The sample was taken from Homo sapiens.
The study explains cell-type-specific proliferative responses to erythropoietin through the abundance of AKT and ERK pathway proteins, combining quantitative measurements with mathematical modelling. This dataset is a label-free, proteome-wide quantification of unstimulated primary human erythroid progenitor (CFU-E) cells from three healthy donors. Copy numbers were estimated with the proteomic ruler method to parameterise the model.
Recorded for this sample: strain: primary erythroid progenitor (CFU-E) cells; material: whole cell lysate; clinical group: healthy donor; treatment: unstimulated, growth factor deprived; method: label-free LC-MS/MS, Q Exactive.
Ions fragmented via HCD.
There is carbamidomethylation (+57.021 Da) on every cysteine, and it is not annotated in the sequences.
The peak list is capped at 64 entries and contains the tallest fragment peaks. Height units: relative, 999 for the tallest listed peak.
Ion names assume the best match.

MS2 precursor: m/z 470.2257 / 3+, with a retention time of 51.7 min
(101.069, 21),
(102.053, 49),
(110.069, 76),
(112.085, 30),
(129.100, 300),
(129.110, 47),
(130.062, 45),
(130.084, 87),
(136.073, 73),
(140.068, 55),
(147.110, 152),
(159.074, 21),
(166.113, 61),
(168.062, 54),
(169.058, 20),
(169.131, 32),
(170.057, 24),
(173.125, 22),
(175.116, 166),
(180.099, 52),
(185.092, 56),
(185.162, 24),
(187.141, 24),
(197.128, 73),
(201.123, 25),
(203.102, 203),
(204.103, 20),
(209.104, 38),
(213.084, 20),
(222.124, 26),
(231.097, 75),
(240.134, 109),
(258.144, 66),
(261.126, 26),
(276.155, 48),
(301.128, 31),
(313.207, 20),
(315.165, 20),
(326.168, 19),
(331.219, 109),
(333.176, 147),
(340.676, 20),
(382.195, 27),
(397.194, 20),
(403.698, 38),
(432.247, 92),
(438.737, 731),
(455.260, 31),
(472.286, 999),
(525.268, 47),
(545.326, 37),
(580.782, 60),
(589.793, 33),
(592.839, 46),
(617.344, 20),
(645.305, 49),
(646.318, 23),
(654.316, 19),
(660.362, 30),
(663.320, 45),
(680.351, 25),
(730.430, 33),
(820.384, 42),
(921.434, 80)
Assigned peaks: 147.110: y1, 276.155: y2, 333.176: y3, 432.247: y4, 545.326: y5, 660.362: y6, 820.384: y7, 921.434: y8, 525.268: y9^2, 589.793: y10^2, 654.316: y11^2, 231.097: b2, 258.144: y2-H2O, 315.165: y3-H2O, 580.782: y10-H2O^2, 645.305: y11-H2O^2, 213.084: b2-H2O, 203.102: a2
Possible sequences:
* TEEKTCDLVGEK	0.99
PTMs: only the fixed ones
Chemical formula: C57H97N15O24S
Calculated mass: 1407.6552 Da
Share of listed intensity explained: 24%
Bonds covered: 11 of 11
Species: Homo sapiens
Observed mass: 1407.655 Da